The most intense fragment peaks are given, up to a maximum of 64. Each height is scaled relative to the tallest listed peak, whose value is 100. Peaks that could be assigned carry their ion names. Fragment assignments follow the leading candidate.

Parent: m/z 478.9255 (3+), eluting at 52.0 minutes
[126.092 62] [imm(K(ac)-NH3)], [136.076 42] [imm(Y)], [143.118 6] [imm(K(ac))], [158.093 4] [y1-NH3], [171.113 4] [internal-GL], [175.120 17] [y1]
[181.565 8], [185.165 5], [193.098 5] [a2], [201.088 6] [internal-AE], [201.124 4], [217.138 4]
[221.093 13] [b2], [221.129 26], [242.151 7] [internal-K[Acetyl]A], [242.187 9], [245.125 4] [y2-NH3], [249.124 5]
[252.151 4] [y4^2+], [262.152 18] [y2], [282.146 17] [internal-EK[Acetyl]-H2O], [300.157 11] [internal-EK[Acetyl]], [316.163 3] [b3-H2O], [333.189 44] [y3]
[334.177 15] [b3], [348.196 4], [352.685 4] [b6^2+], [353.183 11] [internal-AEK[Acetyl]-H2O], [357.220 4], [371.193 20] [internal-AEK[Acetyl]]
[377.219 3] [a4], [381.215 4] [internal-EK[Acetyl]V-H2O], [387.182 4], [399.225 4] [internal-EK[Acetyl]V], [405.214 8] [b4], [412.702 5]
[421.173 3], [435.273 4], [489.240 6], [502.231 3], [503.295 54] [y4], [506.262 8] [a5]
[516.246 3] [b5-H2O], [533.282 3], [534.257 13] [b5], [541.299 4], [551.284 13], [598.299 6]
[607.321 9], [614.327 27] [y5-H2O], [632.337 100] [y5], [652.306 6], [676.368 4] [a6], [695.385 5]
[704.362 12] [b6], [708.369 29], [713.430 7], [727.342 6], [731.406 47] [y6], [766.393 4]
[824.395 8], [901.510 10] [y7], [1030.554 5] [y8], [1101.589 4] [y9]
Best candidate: YGLAEK[Acetyl]VEK[Acetyl]ASR (prob. 0.90)
Monoisotopic mass: 1433.7514 Da
Precursor error: +2.2 ppm
Bond coverage: 10 of 11
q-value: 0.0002
Protein match: Small ribosomal subunit protein eS24A (RPS24A, P0CX31)
Residues: 94-105
Measured neutral mass: 1433.755 Da
Stretches of unproven order: Y1-G2

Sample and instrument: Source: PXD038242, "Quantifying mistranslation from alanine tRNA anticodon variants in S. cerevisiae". The sample was taken from Saccharomyces cerevisiae. Experimental condition: material: cells; medium: medium lacking leucine and uracil. Peptides were generated by digestion with trypsin. MS2 spectra: HCD, acquired on Orbitrap Eclipse.